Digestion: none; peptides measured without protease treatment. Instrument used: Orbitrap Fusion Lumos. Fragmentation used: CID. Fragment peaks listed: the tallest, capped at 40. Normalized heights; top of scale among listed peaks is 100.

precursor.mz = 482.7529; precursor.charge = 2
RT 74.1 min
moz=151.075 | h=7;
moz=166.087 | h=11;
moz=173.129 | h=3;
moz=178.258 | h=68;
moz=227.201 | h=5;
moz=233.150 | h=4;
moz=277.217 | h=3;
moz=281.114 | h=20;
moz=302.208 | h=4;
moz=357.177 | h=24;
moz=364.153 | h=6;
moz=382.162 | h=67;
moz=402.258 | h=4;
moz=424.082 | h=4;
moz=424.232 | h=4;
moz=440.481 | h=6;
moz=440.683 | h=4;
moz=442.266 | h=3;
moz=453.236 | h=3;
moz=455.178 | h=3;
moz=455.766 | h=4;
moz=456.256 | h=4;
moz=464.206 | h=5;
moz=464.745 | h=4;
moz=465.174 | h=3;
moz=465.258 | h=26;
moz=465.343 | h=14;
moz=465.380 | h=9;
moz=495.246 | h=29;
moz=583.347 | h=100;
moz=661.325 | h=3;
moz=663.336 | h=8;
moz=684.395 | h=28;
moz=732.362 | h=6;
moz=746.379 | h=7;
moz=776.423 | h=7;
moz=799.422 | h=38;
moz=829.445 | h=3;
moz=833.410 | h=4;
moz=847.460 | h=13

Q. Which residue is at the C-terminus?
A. It is phenylalanine (F).

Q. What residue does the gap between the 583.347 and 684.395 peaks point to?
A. The observed gap, 101.048, agrees with the residue mass of threonine (T), 101.048.

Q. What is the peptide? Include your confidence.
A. NEIIITDF - very strong

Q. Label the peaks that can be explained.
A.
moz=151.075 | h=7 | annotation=unassigned;
moz=166.087 | h=11 | annotation=y1;
moz=173.129 | h=3 | annotation=unassigned;
moz=178.258 | h=68 | annotation=unassigned;
moz=227.201 | h=5 | annotation=unassigned;
moz=233.150 | h=4 | annotation=unassigned;
moz=277.217 | h=3 | annotation=unassigned;
moz=281.114 | h=20 | annotation=y2;
moz=302.208 | h=4 | annotation=unassigned;
moz=357.177 | h=24 | annotation=b3;
moz=364.153 | h=6 | annotation=y3-H2O;
moz=382.162 | h=67 | annotation=y3;
moz=402.258 | h=4 | annotation=unassigned;
moz=424.082 | h=4 | annotation=unassigned;
moz=424.232 | h=4 | annotation=unassigned;
moz=440.481 | h=6 | annotation=unassigned;
moz=440.683 | h=4 | annotation=unassigned;
moz=442.266 | h=3 | annotation=unassigned;
moz=453.236 | h=3 | annotation=b4-NH3;
moz=455.178 | h=3 | annotation=unassigned;
moz=455.766 | h=4 | annotation=unassigned;
moz=456.256 | h=4 | annotation=unassigned;
moz=464.206 | h=5 | annotation=unassigned;
moz=464.745 | h=4 | annotation=unassigned;
moz=465.174 | h=3 | annotation=unassigned;
moz=465.258 | h=26 | annotation=unassigned;
moz=465.343 | h=14 | annotation=unassigned;
moz=465.380 | h=9 | annotation=unassigned;
moz=495.246 | h=29 | annotation=y4;
moz=583.347 | h=100 | annotation=b5;
moz=661.325 | h=3 | annotation=unassigned;
moz=663.336 | h=8 | annotation=unassigned;
moz=684.395 | h=28 | annotation=b6;
moz=732.362 | h=6 | annotation=unassigned;
moz=746.379 | h=7 | annotation=unassigned;
moz=776.423 | h=7 | annotation=unassigned;
moz=799.422 | h=38 | annotation=b7;
moz=829.445 | h=3 | annotation=unassigned;
moz=833.410 | h=4 | annotation=unassigned;
moz=847.460 | h=13 | annotation=unassigned

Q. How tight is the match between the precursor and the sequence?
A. Calc. m/z 482.7529, error -0.1 ppm.

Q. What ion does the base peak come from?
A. Ion b5 is the peak at m/z 583.347: the first 5 residues (NEIII), charge 1+.

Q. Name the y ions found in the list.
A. y1, y2, y3 and y4.

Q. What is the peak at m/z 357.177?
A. m/z 357.177 is identified as b3, representing the first 3 residues (NEI), charge 1+.